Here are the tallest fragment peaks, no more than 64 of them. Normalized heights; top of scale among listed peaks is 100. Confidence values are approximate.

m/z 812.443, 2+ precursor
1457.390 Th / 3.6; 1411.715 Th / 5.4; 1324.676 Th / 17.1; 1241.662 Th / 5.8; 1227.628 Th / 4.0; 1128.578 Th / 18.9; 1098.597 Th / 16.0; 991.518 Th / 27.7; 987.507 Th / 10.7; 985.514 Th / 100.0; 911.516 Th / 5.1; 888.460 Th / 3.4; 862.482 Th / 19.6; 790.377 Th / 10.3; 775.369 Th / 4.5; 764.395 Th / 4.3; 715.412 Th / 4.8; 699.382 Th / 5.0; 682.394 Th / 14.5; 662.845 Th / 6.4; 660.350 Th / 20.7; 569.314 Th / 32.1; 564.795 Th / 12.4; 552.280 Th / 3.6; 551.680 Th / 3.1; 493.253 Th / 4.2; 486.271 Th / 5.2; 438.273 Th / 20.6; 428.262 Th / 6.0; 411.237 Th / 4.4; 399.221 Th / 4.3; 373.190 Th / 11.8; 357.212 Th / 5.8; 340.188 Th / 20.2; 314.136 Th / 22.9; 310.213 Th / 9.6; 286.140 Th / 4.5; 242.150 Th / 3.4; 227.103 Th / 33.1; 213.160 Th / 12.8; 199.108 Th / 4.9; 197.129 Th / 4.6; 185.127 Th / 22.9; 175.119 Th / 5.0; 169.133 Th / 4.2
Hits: {"VLSPELPLDGWLER": 0.99}
Chemical formula: C75H118N18O22 | Theoretical neutral mass: 1622.8668 Da | Intensity explained: 43% | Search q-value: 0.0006 | Protein: Probable septum site-determining protein MinC (minC, Q577D3) | Species: Brucella abortus | Neutral mass: 1622.871 Da
Interpreted peaks: 175.119 = y1; 660.350 = y5; 775.369 = y6; 888.460 = y7; 985.514 = y8; 493.253 = y8(2+); 1098.597 = y9; 1227.628 = y10; 1324.676 = y11; 662.845 = y11(2+); 1411.715 = y12; 213.160 = b2; 286.140 = internal LDG; 314.136 = internal SPE; 340.188 = internal PEL

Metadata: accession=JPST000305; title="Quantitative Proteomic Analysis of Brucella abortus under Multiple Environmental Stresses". The sample is from Brucella abortus. The sample: strain: 104-M; material: cells. Enzymatic digestion was performed using trypsin. The spectra were recorded on Q Exactive.